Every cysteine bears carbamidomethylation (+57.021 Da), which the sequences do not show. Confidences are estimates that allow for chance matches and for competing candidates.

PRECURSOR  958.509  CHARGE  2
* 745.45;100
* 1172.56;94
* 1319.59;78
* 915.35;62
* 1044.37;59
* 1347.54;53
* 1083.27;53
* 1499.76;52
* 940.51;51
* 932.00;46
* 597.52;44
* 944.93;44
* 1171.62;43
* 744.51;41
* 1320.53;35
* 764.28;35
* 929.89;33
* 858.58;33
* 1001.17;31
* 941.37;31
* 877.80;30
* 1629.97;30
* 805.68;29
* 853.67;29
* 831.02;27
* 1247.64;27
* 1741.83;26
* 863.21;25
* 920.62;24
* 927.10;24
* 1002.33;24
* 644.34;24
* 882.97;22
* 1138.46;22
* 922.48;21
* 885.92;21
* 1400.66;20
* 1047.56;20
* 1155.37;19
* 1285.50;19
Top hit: AALDLIFQEGLDNVIER (firm)
Chemical formula: C85H138N22O28
Calculated monoisotopic mass: 1915.0051 Da
Bond coverage: 10 of 16
From protein: alanine--glyoxylate transaminase (KP509_12G065300, A0A8T2TPJ6)
Organism: Ceratopteris richardii
Matched peaks:
ion	m/z
y6	745.45
y7	858.58
y8	915.35
y9	1044.37
y10	1172.56
y11	1319.59
y14²⁺	831.02
b6	597.52
b7	744.51
b11	1171.62
b13	1400.66
b14	1499.76
b16	1741.83
y11+i	1320.53

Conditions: The sample was taken from Ceratopteris richardii. Frozen fronds powdered, extracted in Tris/NaCl/NP40 buffer, fractionated by SEC (BioSep SEC-s4000), SP3 bead digestion with trypsin, C18 desalting, Orbitrap Fusion data-dependent CID, 75 min gradient. Sample conditions: run type: fraction series; material: frond extract; extract: native extract, size exclusion chromatography. Enzymatic digestion was performed using trypsin. Instrument used: Orbitrap Fusion. The fragment scans are low resolution (about ±0.5 m/z).